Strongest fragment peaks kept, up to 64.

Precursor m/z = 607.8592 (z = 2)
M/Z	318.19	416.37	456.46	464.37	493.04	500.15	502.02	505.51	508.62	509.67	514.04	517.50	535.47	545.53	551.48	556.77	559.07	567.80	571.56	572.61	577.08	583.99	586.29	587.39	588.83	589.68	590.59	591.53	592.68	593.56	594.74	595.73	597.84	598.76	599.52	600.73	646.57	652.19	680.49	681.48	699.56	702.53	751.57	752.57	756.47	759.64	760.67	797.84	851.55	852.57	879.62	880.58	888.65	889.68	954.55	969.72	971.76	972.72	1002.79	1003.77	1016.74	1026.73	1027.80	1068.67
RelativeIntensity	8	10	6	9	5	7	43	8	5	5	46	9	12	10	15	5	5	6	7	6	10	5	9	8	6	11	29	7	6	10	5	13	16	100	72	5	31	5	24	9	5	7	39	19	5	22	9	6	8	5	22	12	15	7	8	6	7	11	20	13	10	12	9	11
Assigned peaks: y3 at 416.37 | b4 at 456.46 | y8²⁺ at 502.02 | y4 at 545.53 | b5-H2O or y9²⁺ at 551.48 | precursor-H2O²⁺ at 598.76 | y5 at 646.57 | y6 at 759.64 | y6+i at 760.67 | y7 at 888.65 | y7+i at 889.68 | y8 at 1002.79 | y8+i at 1003.77
Candidate sequences:
1. LVNEITELKR: 99%
Formula: C53H95N15O17 | Share of listed intensity explained: 34% | Cleavages seen: 6 of 9 | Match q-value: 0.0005 | Precursor neutral mass: 1213.704 Da | Order taken from the database: L1-V2, L8-R10

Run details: In terms of species, the sample is from Selaginella moellendorffii. Recorded for this sample: run type: fraction series; material: green tissue; extract: native protein extract, size exclusion chromatography; fraction: SEC fraction 06. Protein cleavage by trypsin. The spectra were recorded on Orbitrap Fusion Lumos. Fragment m/z values are accurate only to about 0.5.